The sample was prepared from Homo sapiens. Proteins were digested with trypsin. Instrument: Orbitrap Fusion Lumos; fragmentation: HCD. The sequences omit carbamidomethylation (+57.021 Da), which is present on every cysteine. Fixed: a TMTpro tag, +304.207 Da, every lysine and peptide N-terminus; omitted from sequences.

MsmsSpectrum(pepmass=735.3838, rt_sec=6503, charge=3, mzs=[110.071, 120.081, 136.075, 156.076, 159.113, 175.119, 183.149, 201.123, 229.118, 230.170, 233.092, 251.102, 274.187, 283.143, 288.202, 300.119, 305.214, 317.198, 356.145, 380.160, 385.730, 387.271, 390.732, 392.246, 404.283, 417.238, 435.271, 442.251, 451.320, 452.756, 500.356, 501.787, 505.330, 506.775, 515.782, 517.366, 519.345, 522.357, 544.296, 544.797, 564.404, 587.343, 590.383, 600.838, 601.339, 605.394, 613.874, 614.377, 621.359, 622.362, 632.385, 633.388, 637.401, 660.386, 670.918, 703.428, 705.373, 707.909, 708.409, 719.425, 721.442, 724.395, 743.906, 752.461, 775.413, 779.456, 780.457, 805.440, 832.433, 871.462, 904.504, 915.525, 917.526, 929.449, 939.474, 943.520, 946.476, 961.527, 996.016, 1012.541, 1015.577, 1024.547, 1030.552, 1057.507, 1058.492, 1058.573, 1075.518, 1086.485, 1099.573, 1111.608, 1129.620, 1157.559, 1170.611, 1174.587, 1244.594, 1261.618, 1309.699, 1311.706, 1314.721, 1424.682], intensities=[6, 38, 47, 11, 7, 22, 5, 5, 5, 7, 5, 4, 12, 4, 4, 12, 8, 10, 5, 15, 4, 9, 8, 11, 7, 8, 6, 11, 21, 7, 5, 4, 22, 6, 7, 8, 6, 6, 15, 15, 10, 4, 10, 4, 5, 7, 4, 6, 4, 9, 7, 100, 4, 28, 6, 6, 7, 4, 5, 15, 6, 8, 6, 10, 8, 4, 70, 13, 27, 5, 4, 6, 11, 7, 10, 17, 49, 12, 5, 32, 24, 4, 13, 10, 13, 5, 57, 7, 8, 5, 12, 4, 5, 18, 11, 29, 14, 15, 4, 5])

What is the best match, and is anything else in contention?
SLQFYSVENGDCLLVR, 99%

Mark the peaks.
ion	m/z
F immonium	120.081
Y immonium	136.075
y1	175.119
internal VE-CO	201.123
internal VE	229.118
internal YS-H2O	233.092
internal YS	251.102
y2	274.187
whole tag	305.214
y3	387.271
b1	392.246
y4	500.356
b2	505.330
a3	605.394
b3	633.388
y5	660.386
a4	752.461
y6	775.413
b4	780.457
y7	832.433
a5	915.525
y8-NH3	929.449
b5	943.520
y8	946.476
b6-H2O	1012.541
b6	1030.552
y9-H2O	1057.507
y9-NH3	1058.492
y9	1075.518
b7-H2O	1111.608
b7	1129.620
y10-NH3	1157.559
y10	1174.587
y11-NH3	1244.594
y11	1261.618
y12	1424.682

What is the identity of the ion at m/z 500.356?
mz=500.356; ion=y4; description=the last 4 residues (LLVR), charge 1+

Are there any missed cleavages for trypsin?
None were missed.

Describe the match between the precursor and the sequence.
We calculate m/z 735.3829, so the error is +1.3 ppm.